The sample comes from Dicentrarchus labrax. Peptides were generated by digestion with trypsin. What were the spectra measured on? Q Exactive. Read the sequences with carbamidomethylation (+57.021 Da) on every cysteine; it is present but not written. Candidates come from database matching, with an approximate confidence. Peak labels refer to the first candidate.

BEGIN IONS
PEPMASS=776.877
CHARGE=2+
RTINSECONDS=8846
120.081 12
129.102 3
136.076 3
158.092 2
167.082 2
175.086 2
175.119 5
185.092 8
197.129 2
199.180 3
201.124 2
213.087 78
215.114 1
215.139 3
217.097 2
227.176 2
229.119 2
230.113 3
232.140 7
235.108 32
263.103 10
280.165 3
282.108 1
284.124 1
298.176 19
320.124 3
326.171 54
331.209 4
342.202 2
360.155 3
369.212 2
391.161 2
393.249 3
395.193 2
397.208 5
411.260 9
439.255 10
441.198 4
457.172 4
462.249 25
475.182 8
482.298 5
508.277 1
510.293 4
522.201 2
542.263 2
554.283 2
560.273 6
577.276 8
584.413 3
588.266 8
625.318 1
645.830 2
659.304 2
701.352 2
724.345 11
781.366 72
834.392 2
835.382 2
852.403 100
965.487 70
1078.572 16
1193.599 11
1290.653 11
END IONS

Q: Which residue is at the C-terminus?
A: The residue is arginine (R).

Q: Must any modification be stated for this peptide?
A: No reportable modification.

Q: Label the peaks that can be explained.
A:
175.12,y1 +R
232.14,y2 +G
331.21,y3 +V
462.25,y4 +M
577.28,y5 +D
724.35,y6 +F
781.37,y7 +G
852.40,y8 +A
965.49,y9 +I
1078.57,y10 +I
1193.60,y11 +D
1290.65,y12 +P
645.83,y12^2+
263.10,b2 +DF
360.16,b3 +P
475.18,b4 +D
588.27,b5 +I
701.35,b6 +I
158.09,y1-17
215.11,y2-17
834.39,y8-18
835.38,y8-17
457.17,b4-18
235.11,a2
560.27,a5
185.09,PD-28 internal
199.18,II-28 internal
201.12,DI-28 internal
213.09,PD internal
227.18,II internal
229.12,DI internal
320.12,GFD internal
326.17,PDI internal
342.20,DII internal
391.16,AGFD internal
439.26,PDII internal
510.29,PDIIA internal
120.08,Imm-F

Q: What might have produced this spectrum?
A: DFPDIIAGFDMVGR
Assignment confidence: very strong